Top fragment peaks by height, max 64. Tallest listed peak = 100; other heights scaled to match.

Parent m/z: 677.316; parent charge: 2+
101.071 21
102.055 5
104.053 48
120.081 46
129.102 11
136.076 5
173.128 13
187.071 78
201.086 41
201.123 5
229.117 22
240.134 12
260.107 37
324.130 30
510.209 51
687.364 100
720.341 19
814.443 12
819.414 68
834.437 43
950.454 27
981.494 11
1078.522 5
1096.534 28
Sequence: ADHWPLVMQAEG
Certainty: firm
Mods: none
Formula: C60H88N16O18S
Calculated monoisotopic mass: 1352.6183 Da
Share of listed intensity explained: 58%
Bonds covered: 7 of 11
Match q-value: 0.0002
Protein match: Heme iron utilization protein (PP_1358, Q88N58)
Taxon: Pseudomonas putida
Observed mass: 1352.617 Da
Peak assignments: [(187.07, "b2"), (819.41, "b7"), (510.21, "b4"), (104.05, "imm. M"), (201.09, "internal-AE"), (260.11, "internal-MQ"), (324.13, "b3"), (950.45, "b8"), (101.07, "imm. Q"), (720.34, "b6"), (1078.52, "b9"), (102.06, "imm. E")]

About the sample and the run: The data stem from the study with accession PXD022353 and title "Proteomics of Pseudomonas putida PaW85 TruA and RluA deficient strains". Sample organism: Pseudomonas putida KT2440. Sample details: strain: PaW85 (KT2440 isogenic); material: whole cells; genotype: truA deletion; medium: M9 glucose + casamino acids; time: mid-log phase. Enzyme used for proteolysis: trypsin. Measurements were performed with LTQ Orbitrap XL as the instrument.